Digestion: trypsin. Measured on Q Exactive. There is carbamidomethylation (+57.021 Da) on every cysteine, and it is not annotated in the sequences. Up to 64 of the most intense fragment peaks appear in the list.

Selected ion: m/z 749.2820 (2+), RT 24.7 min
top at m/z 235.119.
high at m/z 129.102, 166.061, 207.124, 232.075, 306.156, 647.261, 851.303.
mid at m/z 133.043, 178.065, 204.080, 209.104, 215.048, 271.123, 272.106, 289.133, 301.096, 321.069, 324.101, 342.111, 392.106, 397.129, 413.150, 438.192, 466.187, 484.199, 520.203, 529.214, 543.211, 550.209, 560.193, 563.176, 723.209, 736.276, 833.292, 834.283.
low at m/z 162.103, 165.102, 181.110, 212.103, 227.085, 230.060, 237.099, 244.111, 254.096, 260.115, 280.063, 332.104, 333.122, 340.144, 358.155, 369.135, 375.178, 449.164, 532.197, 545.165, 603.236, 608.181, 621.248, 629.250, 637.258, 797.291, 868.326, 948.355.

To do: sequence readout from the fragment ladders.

Precursor (2+) at m/z 749.2820: neutral mass 1496.549 Da.

Reading the y ions from the C-terminus, with water plus a proton (19.018) as the start:
y2 342.111: +323.093 = tentatively C(+57.02) + Y, order unknown
y3 413.150: +71.039 = A
y4 550.209: +137.059 = H
y5 647.261: +97.052 = P
Delta (MH+ - last y): 850.30 = a gap that this step does not resolve

Series: b; read from: N-terminus; start: a proton (1.007):
b2 289.133: +288.126 = tentatively C(+57.02) + K, order unknown
b3 449.164: +160.031 = C(+57.02)
b4 520.203: +71.039 = A
b5 621.248: +101.045 = T
b6 736.276: +115.028 = D
b7 851.303: +115.027 = D
b8 948.355: +97.052 = P

Reading, N- to C-terminus: <gap 288.126>CATDDPHA<gap 323.093> (unresolved stretches are given as masses).

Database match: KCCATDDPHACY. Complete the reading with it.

KC(+57.02) weighs 288.126, for the gap of 288.126.
C(+57.02)Y weighs 323.094, for the gap of 323.093.
Whole peptide: calculated 1496.548 Da, measured 1496.549.

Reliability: very strong
Peak assignments:
- 133.043: Imm-C(cam)
- 271.123: b2-H2O
- 272.106: b2-NH3
- 289.133: b2
- 306.156: internal PHA
- 324.101: y2-H2O
- 333.122: internal CAT
- 342.111: y2
- 369.135: internal HAC
- 392.106: internal CCA
- 413.150: y3
- 449.164: b3
- 466.187: internal PHAC
- 520.203: b4
- 532.197: y4-H2O
- 543.211: b9++
- 550.209: y4
- 603.236: b5-H2O
- 621.248: b5
- 647.261: y5
- 736.276: b6
- 833.292: b7-H2O
- 834.283: b7-NH3
- 851.303: b7
- 948.355: b8